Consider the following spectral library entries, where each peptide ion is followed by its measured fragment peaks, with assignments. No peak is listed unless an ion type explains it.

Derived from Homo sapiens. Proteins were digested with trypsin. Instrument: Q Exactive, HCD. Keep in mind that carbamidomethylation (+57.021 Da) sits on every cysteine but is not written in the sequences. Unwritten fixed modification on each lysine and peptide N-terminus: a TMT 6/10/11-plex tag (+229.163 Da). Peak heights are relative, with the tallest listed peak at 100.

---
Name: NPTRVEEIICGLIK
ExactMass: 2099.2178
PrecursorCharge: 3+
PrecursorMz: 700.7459
mz: [133.043,230.170,316.219,331.144,344.213,349.712,376.276,463.767,485.261,489.360,528.288,584.831,602.445,641.373,659.466,681.391,721.387,749.899,780.463,819.497,879.014,909.505,932.581,1038.542,1055.570,1168.654]
RelativeIntensity: [11,76,12,17,27,10,100,12,8,33,45,21,9,14,32,13,8,21,9,33,14,8,12,18,17,10]
ion: ["Imm-C(cam)","tag ion","a1","int. ICG","b1","b4^2+","y1","b6^2+","int. EEII","y2","b7^2+","b8^2+","y3","b9^2+","y4","b4-17","b10^2+","b11^2+","b5-17","y5","y13^2+","b6-17","y6","b7-17","b7","b8"]
Confidence: 0.99

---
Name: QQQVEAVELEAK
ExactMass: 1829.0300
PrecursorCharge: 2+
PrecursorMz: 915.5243
mz: [230.170,257.124,330.233,358.228,376.275,447.312,458.293,486.287,558.343,576.355,586.350,614.343,685.417,689.437,713.413,814.462,818.482,842.454,907.010,907.512,913.496,917.550,988.589,1012.561,1117.628,1141.607,1254.677,1344.757,1345.770,1383.730,1384.731,1454.774,1472.820]
RelativeIntensity: [100,3,24,52,35,48,6,29,3,18,14,48,6,23,32,5,17,43,10,13,31,12,23,24,15,22,5,5,5,6,6,10,4]
ion: ["tag ion","int. QQ","a1","b1","y1","y2","a2","b2","y3-18","y3","a3","b3","a4","y4","b4","a5","y5","b5","precursor-17^2+","precursor-17^2+ iso1","b6","y6","y7","b7","y8","b8","b9","y10","y10 iso1","b10","b10 iso1","b11","y11"]
Confidence: 0.99

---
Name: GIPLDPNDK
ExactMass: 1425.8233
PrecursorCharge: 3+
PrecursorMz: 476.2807
mz: [183.149,184.108,211.144,212.103,230.170,259.196,287.191,326.171,327.130,343.189,351.702,372.281,376.275,400.275,491.302,497.327,582.418,588.319,605.345,610.412,685.371,702.398,725.440]
RelativeIntensity: [6,3,3,7,44,7,41,9,2,10,9,47,44,100,25,5,7,18,40,9,4,15,27]
ion: ["int. IP-28","int. PN-28","int. IP","int. PN","tag ion","a1","b1","int. PLD","int. DPN","y4-17^2+","y4^2+","a2","y1","b2","y2","b3","a4","y3-17","y3","b4","y4-17","y4","b5"]
Confidence: 0.99

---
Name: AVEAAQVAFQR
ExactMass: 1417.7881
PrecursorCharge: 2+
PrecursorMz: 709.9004
mz: [120.081,175.119,230.170,273.212,286.151,301.208,372.280,400.275,501.323,529.318,600.356,671.393,771.458,799.452,819.446,890.487,898.520,969.556,1019.528,1118.592]
RelativeIntensity: [15,40,100,26,12,49,13,21,9,40,41,34,9,60,12,28,24,24,25,32]
ion: ["Imm-F","y1","tag ion","a1","y2-17","b1","a2","b2","a3","b3","b4","b5","a6","b6","y7","y8","b7","b8","y9","y10"]
Confidence: 0.99